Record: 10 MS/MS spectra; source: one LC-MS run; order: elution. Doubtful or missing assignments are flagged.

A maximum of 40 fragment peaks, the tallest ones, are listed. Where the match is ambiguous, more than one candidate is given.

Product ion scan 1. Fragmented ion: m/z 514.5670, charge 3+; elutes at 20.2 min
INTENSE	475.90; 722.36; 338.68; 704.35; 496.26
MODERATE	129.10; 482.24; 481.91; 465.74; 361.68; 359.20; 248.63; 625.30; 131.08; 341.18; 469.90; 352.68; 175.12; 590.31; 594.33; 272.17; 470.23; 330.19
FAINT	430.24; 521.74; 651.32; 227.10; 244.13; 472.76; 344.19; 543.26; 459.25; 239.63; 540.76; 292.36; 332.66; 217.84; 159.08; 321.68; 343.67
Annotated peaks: 175.12 y1, 272.17 y2, 359.20 y3, 496.26 y4, 248.63 y4²⁺, 625.30 y5, 722.36 y6, 361.68 y6²⁺, 239.63 y4-H2O²⁺, 704.35 y6-H2O, 352.68 y6-H2O²⁺, 651.32 b7-H3PO4, 543.26 b11-H3PO4²⁺, 481.91 prec-H3PO4³⁺, 131.08 internal SA-CO, 159.08 internal SA, 227.10 internal PE, 482.24 prec-H3PO4³⁺ iso1
Suggested sequence: SPRPGS(+79.97)SAPEHSPR, probability 35%; SPRPGSS(+79.97)APEHSPR, probability 35%; S(+79.97)PRPGSSAPEHSPR, probability 25%
Too few site-determining ions to place the modification firmly.
Measured neutral mass: 1540.679 Da

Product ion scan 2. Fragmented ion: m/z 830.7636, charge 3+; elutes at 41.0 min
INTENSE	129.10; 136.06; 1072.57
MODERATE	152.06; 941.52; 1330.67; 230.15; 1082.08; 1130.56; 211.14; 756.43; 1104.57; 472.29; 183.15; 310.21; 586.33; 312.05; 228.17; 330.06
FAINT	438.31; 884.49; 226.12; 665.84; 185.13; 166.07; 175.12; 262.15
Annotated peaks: 175.12 y1, 262.15 y2, 472.29 y4, 586.33 y5, 756.43 y7, 884.49 y8, 941.52 y9, 1104.57 y10, 1330.67 y12, 665.84 y12²⁺, 230.15 b2, 1082.08 y20-H3PO4²⁺, 310.21 internal PIV, 438.31 internal KPIV
Suggested sequence: TKPIVKPQTS(+79.97)PEYGQGINPISR, probability 85%; TKPIVKPQT(+79.97)SPEYGQGINPISR, probability 5%
Too few site-determining ions to place the modification firmly.
Intensity explained: 40%; Measured neutral mass: 2489.269 Da

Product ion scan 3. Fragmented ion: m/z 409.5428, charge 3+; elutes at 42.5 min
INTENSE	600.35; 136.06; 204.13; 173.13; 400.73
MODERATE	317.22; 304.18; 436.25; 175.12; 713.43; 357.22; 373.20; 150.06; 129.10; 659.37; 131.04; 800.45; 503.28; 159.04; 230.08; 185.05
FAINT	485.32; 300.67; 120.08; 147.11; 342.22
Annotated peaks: 147.11 y1, 600.35 b5, 300.67 b5²⁺, 713.43 b6, 357.22 b6²⁺, 129.10 y1-H2O, 485.32 internal VTKR
Suggested sequence: DVTKRLAT(+79.97)DK, probability 80%
Measured neutral mass: 1225.607 Da

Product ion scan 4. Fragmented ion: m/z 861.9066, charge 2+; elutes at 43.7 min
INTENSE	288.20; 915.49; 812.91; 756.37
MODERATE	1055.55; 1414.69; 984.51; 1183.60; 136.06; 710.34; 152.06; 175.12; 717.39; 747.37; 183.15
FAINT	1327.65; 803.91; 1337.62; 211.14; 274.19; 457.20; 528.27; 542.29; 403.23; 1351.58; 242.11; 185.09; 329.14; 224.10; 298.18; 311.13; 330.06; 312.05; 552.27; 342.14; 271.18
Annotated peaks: 175.12 y1, 288.20 y2, 403.23 y3, 717.39 y7, 915.49 y9, 211.14 b2, 298.18 b3, 271.18 y2-NH3, 984.51 y10-H3PO4, 1055.55 y11-H3PO4, 528.27 y11-H3PO4²⁺, 1183.60 y13-H3PO4, 1351.58 y14-NH3, 1327.65 y15-H3PO4, 1414.69 y16-H3PO4, 756.37 y17-H3PO4²⁺, 552.27 b7-H2O, 710.34 b9-H3PO4, 1337.62 b16-H3PO4, 183.15 a2, 224.10 internal PSG-H2O, 242.11 internal PSG, 329.14 internal PSGS, 457.20 internal PSGSGA
Suggested sequence: LPSGSGAAS(+79.97)PTGSAVDIR, probability 99%
Intensity explained: 75%; Measured neutral mass: 1721.799 Da

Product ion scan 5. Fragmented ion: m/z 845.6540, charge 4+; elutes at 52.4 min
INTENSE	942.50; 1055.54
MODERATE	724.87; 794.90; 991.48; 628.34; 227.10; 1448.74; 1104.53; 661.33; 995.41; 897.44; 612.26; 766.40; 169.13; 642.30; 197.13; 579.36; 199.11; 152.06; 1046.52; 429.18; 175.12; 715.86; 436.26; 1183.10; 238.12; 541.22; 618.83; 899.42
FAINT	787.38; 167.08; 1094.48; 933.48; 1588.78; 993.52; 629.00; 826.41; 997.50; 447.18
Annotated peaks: 175.12 y1, 579.36 y4, 993.52 y8, 618.83 y10²⁺, 1448.74 y12, 724.87 y12²⁺, 991.48 y17²⁺, 661.33 y17³⁺, 1104.53 y19²⁺, 715.86 y12-H2O²⁺, 766.40 y13-H3PO4²⁺, 1588.78 y14-H3PO4, 794.90 y14-H3PO4²⁺, 942.50 y17-H3PO4²⁺, 1055.54 y19-H3PO4²⁺, 1183.10 y22-H3PO4²⁺, 541.22 b6-H2O, 612.26 b7-H2O, 899.42 b10-H2O, 169.13 internal PV-CO, 197.13 internal PV, 199.11 internal PE-CO, 227.10 internal PE
Suggested sequence: EGLSGDALSSPSAPEPVVGT(+79.97)PDDKLDADYIKR, probability 90%
Intensity explained: 71%; Measured neutral mass: 3378.587 Da

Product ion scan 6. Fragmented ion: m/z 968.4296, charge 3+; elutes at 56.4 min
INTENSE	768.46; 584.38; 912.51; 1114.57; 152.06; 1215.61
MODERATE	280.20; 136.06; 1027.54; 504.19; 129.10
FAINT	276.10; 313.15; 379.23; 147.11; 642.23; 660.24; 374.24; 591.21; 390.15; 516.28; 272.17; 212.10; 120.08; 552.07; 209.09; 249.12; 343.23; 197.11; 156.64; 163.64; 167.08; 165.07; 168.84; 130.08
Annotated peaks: 147.11 y1, 374.24 y4, 584.38 y6, 768.46 y8, 912.51 y10, 1027.54 y11, 1114.57 y12, 1215.61 y13, 276.10 b2, 390.15 b3, 504.19 b4, 591.21 b5, 129.10 y1-H2O, 130.08 y1-NH3, 212.10 b2-CH4SO, 660.24 b6-H2O, 249.12 internal FT, 313.15 internal PNT, 120.08 Imm-F
Suggested sequence: M(+15.99)QNNSSPSIS(+79.97)PNTSFTSDGSPSPLGGIK, probability 40%; M(+15.99)QNNSS(+79.97)PSISPNTSFTSDGSPSPLGGIK, probability 30%; M(+15.99)QNNSSPS(+79.97)ISPNTSFTSDGSPSPLGGIK, probability 5%; M(+15.99)QNNSSPSISPNTS(+79.97)FTSDGSPSPLGGIK, probability 5%
Too few site-determining ions to place the modification firmly.
Measured neutral mass: 2902.267 Da

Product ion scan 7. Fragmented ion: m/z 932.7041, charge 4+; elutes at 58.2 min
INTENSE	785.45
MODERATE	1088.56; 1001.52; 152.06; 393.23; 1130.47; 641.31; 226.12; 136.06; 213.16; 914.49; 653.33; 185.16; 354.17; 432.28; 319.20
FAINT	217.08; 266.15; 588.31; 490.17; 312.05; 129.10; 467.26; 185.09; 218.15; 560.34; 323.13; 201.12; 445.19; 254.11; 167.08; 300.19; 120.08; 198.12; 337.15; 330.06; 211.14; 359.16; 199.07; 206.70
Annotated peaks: 218.15 y2, 319.20 y3, 432.28 y4, 560.34 y5, 785.45 y7, 393.23 y7²⁺, 914.49 y8, 1001.52 y9, 1088.56 y10, 213.16 b2, 300.19 b3, 129.10 y1-H2O, 201.12 y2-NH3, 185.16 a2, 167.08 internal SP-H2O, 185.09 internal SP, 198.12 internal PQ-CO, 199.07 internal SE-H2O, 217.08 internal SE, 226.12 internal PQ, 266.15 internal PPA, 354.17 internal PQQ, 359.16 internal PSSS, 445.19 internal SELD, 467.26 internal PQQL, 641.31 internal PVSELD
Suggested sequence: LVSPPASAAASS(+79.97)PSSSPSPQPVSELDLSSEPQQLTAK, probability 20%; LVSPPASAAASSPSSS(+79.97)PSPQPVSELDLSSEPQQLTAK, probability 20%; LVSPPASAAASSPSSSPS(+79.97)PQPVSELDLSSEPQQLTAK, probability 20%; LVSPPAS(+79.97)AAASSPSSSPSPQPVSELDLSSEPQQLTAK, probability 5%
Too few site-determining ions to place the modification firmly.
Measured neutral mass: 3726.787 Da

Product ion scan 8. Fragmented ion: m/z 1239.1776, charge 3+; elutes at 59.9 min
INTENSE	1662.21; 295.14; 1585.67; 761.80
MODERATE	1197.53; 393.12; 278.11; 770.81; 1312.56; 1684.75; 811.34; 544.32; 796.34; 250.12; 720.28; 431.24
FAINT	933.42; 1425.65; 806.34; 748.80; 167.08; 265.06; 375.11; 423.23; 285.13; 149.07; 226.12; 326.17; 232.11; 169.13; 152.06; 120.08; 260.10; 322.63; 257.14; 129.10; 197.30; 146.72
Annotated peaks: 431.24 y3, 544.32 y4, 933.42 y7, 1197.53 y9, 1312.56 y10, 1425.65 y11, 1585.67 y12, 1684.75 y13, 1662.21 y27²⁺, 265.06 b2, 393.12 b3, 129.10 y1-H2O, 167.08 b2-H3PO4, 295.14 b3-H3PO4, 375.11 b3-H2O, 226.12 internal PQ, 250.12 internal YN-CO, 257.14 internal HF-CO, 278.11 internal YN, 285.13 internal HF, 326.17 internal PVE, 423.23 internal PPVE, 120.08 Imm-F
Suggested sequence: S(+79.97)PQPPVEEEDEHFDDTVVC(+57.02)LDTYNC(+57.02)DLHFK, probability 90%
Intensity explained: 75%; Measured neutral mass: 3714.511 Da

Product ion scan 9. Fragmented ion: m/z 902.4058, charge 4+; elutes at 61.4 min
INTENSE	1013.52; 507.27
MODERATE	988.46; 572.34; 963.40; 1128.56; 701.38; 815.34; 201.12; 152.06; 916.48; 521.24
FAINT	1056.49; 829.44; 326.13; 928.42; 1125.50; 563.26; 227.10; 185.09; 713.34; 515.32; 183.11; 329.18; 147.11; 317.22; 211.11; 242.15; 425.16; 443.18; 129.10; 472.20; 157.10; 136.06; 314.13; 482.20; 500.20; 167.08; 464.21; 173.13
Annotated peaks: 147.11 y1, 317.22 y3, 515.32 y5, 572.34 y6, 701.38 y7, 829.44 y8, 1013.52 y10, 507.27 y10²⁺, 1128.56 y11, 815.34 b8, 928.42 b9, 1056.49 b10, 129.10 y1-H2O, 211.11 b2-H2O, 326.13 b3-H2O, 1125.50 b11-H3PO4, 201.12 a2, 157.10 internal PS-CO, 167.08 internal PS-H2O, 185.09 internal PS, 227.10 internal PE, 242.15 internal LQ, 314.13 internal PES, 443.18 internal PESE, 472.20 internal PSTGE, 500.20 internal PESEG
Suggested sequence: EVDPSTGELQS(+79.97)LQMPESEGPSSLDPSQEGPTGLK, probability 50%; EVDPSTGELQSLQMPES(+79.97)EGPSSLDPSQEGPTGLK, probability 15%; EVDPSTGELQSLQMPESEGPS(+79.97)SLDPSQEGPTGLK, probability 10%; EVDPSTGELQSLQMPESEGPSS(+79.97)LDPSQEGPTGLK, probability 10%
Too few site-determining ions to place the modification firmly.
Measured neutral mass: 3605.594 Da

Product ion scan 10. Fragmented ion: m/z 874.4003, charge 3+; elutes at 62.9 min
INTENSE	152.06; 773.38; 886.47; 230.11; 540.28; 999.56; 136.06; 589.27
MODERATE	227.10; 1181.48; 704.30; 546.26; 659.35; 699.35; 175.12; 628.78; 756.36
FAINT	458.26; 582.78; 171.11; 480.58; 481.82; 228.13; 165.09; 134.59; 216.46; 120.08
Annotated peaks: 175.12 y1, 546.26 y4, 659.35 y5, 773.38 y6, 886.47 y7, 999.56 y8, 699.35 b6, 756.36 b7
Suggested sequence: DYALHVGDGSS(+79.97)DPEVLLNIENQR, probability 55%; DYALHVGDGS(+79.97)SDPEVLLNIENQR, probability 30%
Too few site-determining ions to place the modification firmly.
Measured neutral mass: 2620.179 Da

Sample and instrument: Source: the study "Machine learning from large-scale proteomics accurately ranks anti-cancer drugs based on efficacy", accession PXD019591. Derived from Homo sapiens. Sample conditions: material: cancer cell line. Proteins were digested with trypsin. The spectra were recorded on Q Exactive Plus.